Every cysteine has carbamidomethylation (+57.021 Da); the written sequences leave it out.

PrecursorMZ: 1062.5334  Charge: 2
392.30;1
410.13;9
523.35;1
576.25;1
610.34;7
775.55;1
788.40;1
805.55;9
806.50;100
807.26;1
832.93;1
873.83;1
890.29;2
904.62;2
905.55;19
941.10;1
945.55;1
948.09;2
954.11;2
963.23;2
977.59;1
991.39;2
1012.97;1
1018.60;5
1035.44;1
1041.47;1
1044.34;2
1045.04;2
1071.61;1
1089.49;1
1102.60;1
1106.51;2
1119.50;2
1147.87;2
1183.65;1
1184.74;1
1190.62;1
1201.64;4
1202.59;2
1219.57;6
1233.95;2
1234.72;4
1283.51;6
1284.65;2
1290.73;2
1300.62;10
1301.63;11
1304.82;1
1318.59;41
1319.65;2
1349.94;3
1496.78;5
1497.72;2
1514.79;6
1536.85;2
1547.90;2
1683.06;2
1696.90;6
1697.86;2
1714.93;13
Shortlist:
* AQQNGEFDSEIVPVSIPQR[+10.0083] (99%)
Molecular formula: C85[13C]6H144N22[15N]4O32
Matched intensity: 75%
Backbone bonds with an ion: 9 of 18
Measured neutral mass: 2123.052 Da
Residues whose order the peaks leave open: A1-Q2, Q3-F7, S9-E10, P13-V14, P17-R19
What each peak is:
mz,ion
806.50,y7
1318.59,b12
905.55,y8
1714.93,b16
1301.63,b12-NH3
1300.62,b12-H2O
410.13,y3
1219.57,b11
1514.79,b14
1696.90,b16-H2O
1018.60,y9
1201.64,b11-H2O
1234.72,y11
1349.94,y12
1106.51,b10
954.11,y17-H2O²⁺
963.23,y17²⁺
1319.65,b12+i
523.35,y4

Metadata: organism=Staphylococcus aureus subsp. aureus str. Newman. The proteins underwent trypsin digestion. Fragmentation type: CID. The fragment scans are low resolution (about ±0.5 m/z).